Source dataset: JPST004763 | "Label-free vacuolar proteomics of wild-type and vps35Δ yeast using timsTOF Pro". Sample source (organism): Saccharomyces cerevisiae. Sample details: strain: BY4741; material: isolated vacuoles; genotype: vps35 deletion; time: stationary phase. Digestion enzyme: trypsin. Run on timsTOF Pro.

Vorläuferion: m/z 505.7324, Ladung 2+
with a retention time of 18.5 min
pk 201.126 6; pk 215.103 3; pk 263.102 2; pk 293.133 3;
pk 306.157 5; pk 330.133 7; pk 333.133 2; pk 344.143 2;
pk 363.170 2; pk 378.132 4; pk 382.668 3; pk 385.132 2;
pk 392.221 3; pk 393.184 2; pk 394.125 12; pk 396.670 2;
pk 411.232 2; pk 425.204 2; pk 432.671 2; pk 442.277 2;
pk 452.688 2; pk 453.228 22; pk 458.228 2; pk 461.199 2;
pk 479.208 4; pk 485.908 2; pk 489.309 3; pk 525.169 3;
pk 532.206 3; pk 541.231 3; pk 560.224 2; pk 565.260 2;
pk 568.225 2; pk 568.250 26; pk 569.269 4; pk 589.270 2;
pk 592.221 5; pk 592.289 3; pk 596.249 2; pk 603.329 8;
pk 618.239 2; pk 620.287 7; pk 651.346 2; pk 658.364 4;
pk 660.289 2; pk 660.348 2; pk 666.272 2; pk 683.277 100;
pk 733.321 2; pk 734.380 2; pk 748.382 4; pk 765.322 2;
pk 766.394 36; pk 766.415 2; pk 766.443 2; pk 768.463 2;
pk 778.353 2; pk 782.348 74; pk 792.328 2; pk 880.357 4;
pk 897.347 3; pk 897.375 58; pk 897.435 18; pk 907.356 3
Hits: {"LDVDDFMR": 0.99}
Modified residues: none
Elemental formula: C43H67N11O15S
Precursor mass error: -3.6 ppm
Bonds covered: 6 of 7
Protein: Carnitine O-acetyltransferase, mitochondrial (CAT2, P32796)
Position in protein: 400-407
Protein's organism: Saccharomyces cerevisiae
Observed mass: 1009.450 Da
Order not shown by the fragments: M7-R8
Annotation: a2 201.126 | DV internal 215.103 | DF internal 263.102 | y2 306.157 | y5-H2O++ 333.133 | y6-H2O++ 382.668 | b4-H2O 425.204 | y3 453.228 | y4 568.250 | y5 683.277 | y6-NH3 765.322 | y6 782.348 | y7-NH3 880.357 | y7 897.375